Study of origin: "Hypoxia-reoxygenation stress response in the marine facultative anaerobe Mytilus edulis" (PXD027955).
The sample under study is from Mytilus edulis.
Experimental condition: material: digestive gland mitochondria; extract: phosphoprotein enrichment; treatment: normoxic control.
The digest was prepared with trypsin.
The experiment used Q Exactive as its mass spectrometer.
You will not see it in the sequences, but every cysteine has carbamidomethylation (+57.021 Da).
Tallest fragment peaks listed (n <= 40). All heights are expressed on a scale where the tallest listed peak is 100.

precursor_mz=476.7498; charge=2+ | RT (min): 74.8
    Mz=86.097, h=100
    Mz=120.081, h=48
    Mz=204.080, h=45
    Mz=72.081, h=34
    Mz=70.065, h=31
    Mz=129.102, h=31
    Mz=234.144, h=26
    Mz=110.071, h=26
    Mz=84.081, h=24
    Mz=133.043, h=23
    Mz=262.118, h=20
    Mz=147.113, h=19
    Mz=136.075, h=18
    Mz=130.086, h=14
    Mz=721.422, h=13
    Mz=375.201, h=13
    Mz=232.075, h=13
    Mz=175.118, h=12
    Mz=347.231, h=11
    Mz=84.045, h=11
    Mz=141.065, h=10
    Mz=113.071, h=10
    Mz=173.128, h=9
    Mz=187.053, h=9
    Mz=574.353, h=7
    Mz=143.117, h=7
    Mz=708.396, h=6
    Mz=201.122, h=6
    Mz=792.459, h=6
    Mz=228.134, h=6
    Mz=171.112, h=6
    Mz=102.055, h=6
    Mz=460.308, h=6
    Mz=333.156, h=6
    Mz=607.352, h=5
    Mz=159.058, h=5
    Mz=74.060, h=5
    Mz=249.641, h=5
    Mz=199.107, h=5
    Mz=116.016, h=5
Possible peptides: {"CAFNLLSK": 0.99}
Mods: only the fixed ones
Calculated mass: 951.4848 Da
Precursor mass error: +0.3 ppm
Bond coverage: 7 of 7
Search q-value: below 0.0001
Protein's organism: Mytilus edulis
Observed mass: 951.485 Da
Order taken from the database: none
Peak annotations: 84.08 [immonium K-17], 86.10 [immonium L/I], 120.08 [immonium F], 129.10 [y_1-18], 130.09 [y_1-17], 133.04 [a_1], 147.11 [y_1], 173.13 [int(LS-28)], 201.12 [int(LS)], 204.08 [a_2], 228.13 [int(NL)], 232.08 [b_2], 234.14 [y_2], 262.12 [int(FN)], 333.16 [int(AFN)], 347.23 [y_3], 375.20 [int(FNL)], 460.31 [y_4], 574.35 [y_5], 721.42 [y_6], 792.46 [y_7]